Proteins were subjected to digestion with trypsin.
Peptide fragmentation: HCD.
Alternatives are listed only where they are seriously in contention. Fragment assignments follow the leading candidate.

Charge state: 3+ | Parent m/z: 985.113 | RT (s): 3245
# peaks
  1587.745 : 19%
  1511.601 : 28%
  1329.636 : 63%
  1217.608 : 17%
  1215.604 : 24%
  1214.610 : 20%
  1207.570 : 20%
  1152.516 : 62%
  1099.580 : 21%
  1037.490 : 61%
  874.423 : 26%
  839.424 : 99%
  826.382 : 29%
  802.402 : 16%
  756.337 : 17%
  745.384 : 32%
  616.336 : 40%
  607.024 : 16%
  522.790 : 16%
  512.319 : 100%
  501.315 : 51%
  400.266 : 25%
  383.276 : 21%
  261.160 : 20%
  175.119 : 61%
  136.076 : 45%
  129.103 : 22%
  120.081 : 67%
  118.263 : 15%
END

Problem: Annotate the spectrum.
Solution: y1 175.119, y3 400.266, y4 501.315, y5 616.336, y6 745.384, y7 874.423, y8 1037.490, y9 1152.516, y12 1511.601, b3 383.276, b4 512.319, b7 839.424, b9 1099.580, b10 1214.610, b11 1329.636, internal FL 261.160, imm. F 120.081, imm. Y 136.076, b10 M+1 1215.604

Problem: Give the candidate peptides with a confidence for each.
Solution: RILEPDDFLDDLDDEDYEEDTPKR
Conf.: 99%

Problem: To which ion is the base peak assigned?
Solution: The peak at m/z 512.319 is b4: the first 4 residues (RILE), charge 1+.

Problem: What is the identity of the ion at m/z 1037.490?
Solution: The peak at m/z 1037.490 is assigned to y8, which represents the last 8 residues (YEEDTPKR), charge 1+.

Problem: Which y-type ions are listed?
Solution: y1, y3, y4, y5, y6, y7, y8, y9 and y12.

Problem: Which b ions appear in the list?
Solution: b3, b4, b7, b9, b10 and b11.